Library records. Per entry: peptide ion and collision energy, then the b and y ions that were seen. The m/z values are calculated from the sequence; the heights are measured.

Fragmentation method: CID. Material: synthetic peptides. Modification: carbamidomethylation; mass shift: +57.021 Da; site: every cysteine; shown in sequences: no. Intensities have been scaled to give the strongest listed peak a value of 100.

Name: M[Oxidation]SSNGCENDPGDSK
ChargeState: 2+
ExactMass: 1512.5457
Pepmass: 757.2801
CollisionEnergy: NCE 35
MZ: [234.145,235.075,322.107,349.172,366.662,406.193,431.183,436.150,493.171,503.246,539.709,596.730,618.273,640.246,653.202,683.762,732.316,782.244,861.358,896.287,1011.314,1021.389,1078.411,1108.367,1165.388,1192.453,1279.486,1280.415,1366.518,1367.447]
RelativeIntensity: [7,4,1,2,1,2,1,3,3,100,1,1,13,5,2,1,9,3,9,6,73,5,13,1,1,10,8,20,1,3]
assignment: ["y2","b2","b3","y3","y7²⁺","y4","y8²⁺","b4","b5","y5","y10²⁺","y11²⁺","y6","y12²⁺","b6","y13²⁺","y7","b7","y8","b8","b9","y9","y10","b10","b11","y11","y12","b12","y13","b13"]

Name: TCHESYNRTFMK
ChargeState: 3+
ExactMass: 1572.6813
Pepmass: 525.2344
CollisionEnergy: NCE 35
MZ: [139.580,147.113,200.076,213.114,262.086,278.153,308.113,399.145,446.666,480.242,528.187,575.241,588.279,615.219,648.775,656.809,682.370,714.295,736.824,778.282,796.413,892.325,959.477,1046.509,1048.427,1149.474,1175.551,1296.543]
RelativeIntensity: [1,1,2,1,15,2,2,4,2,5,1,4,26,1,25,100,1,29,12,1,1,1,1,3,1,1,1,1]
assignment: ["y2²⁺","y1","b3²⁺","y3²⁺","b2","y2","b5²⁺","b3","b7²⁺","y7²⁺","b4","b9²⁺","y9²⁺","b5","b10²⁺","y10²⁺","y5","b11²⁺","y11²⁺","b6","y6","b7","y7","y8","b8","b9","y9","b10"]

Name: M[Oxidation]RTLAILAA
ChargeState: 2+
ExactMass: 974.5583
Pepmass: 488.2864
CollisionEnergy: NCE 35
MZ: [161.092,274.176,295.160,304.144,351.702,387.260,405.191,408.244,414.769,443.763,458.297,518.276,571.381,589.313,672.429,702.397,815.481,828.530,886.518]
RelativeIntensity: [4,6,1,1,1,5,1,34,1,100,1,1,1,2,1,16,16,1,1]
assignment: ["y2","y3","b5²⁺","b2","b6²⁺","y4","b3","b7²⁺","y8²⁺","b8²⁺","y5","b4","y6","b5","y7","b6","b7","y8","b8"]

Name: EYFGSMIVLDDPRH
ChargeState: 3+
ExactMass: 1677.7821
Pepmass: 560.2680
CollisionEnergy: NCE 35
MZ: [156.077,156.593,205.119,262.632,293.113,312.178,320.146,376.688,409.231,426.222,440.182,482.764,497.203,524.258,548.284,584.235,591.800,620.311,639.284,693.845,715.276,752.369,762.364,775.377,828.360,851.437,927.428,964.521,1040.512,1270.566]
RelativeIntensity: [1,1,1,1,1,1,1,9,2,9,1,11,1,5,100,1,25,80,2,28,1,2,3,9,1,1,1,1,1,1]
assignment: ["y1","y2²⁺","y3²⁺","y4²⁺","b2","y2","y5²⁺","y6²⁺","y3","y7²⁺","b3","y8²⁺","b4","y4","y9²⁺","b5","y10²⁺","y11²⁺","y5","y12²⁺","b6","y6","b13²⁺","y13²⁺","b7","y7","b8","y8","b9","b11"]

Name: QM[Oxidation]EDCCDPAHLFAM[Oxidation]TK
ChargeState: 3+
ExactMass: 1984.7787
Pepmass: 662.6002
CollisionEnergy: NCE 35
MZ: [248.160,276.101,307.154,395.196,405.144,432.226,466.233,516.271,520.171,573.784,613.301,630.708,653.800,680.201,687.250,726.385,733.815,760.784,791.328,796.302,840.232,855.850,863.444,869.820,920.344,929.367,934.482,955.259,1031.534,1123.349,1146.561]
RelativeIntensity: [1,4,4,1,1,10,5,100,10,32,10,8,68,3,1,8,56,2,49,1,2,59,3,1,4,3,1,5,3,1,1]
assignment: ["y2","b2","y5²⁺","y3","b3","y7²⁺","y4","y9²⁺","b4","y10²⁺","y5","b10²⁺","y11²⁺","b5","b11²⁺","y6","y12²⁺","b12²⁺","y13²⁺","b13²⁺","b6","y14²⁺","y7","b14²⁺","b15²⁺","y15²⁺","y8","b7","y9","b9","y10"]

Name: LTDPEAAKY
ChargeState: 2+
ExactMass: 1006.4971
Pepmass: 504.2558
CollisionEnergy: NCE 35
MZ: [182.081,215.139,310.176,330.166,339.676,381.213,397.190,413.719,427.219,447.714,452.250,556.261,581.293,627.298,678.346,698.336,793.373,826.430,894.420]
RelativeIntensity: [8,23,22,20,3,5,16,5,1,1,7,3,3,6,74,32,100,18,13]
assignment: ["y1","b2","y2","b3","y6²⁺","y3","y7²⁺","b8²⁺","b4","y8²⁺","y4","b5","y5","b6","y6","b7","y7","b8","y8"]

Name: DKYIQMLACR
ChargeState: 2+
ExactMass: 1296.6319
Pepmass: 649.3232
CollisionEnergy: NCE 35
MZ: [244.129,325.659,335.150,390.191,406.187,407.193,446.231,482.252,519.271,520.277,527.762,562.267,591.810,778.370,779.376,891.454,892.460,963.497,1054.517,1123.527,1182.612]
RelativeIntensity: [13,1,12,8,36,40,1,1,38,43,2,2,65,99,45,100,61,7,88,6,1]
assignment: ["b2","y5²⁺","y2","b6²⁺","y3","b3","y7²⁺","b8²⁺","y4","b4","y8²⁺","b9²⁺","y9²⁺","y6","b6","y7","b7","b8","y8","b9","y9"]

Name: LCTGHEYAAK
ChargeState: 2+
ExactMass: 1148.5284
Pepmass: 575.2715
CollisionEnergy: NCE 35
MZ: [218.150,274.122,285.129,289.187,291.150,359.680,375.170,388.190,431.182,432.191,438.714,452.250,466.700,502.219,518.729,569.250,581.293,698.293,718.352,775.373,861.356,876.421,932.393,1003.430,1036.452]
RelativeIntensity: [3,17,1,3,1,4,3,1,1,1,12,13,1,2,53,4,4,11,11,30,6,100,11,23,4]
assignment: ["y2","b2","b5²⁺","y3","y5²⁺","y6²⁺","b3","y7²⁺","b7²⁺","b4","y8²⁺","y4","b8²⁺","b9²⁺","y9²⁺","b5","y5","b6","y6","y7","b7","y8","b8","b9","y9"]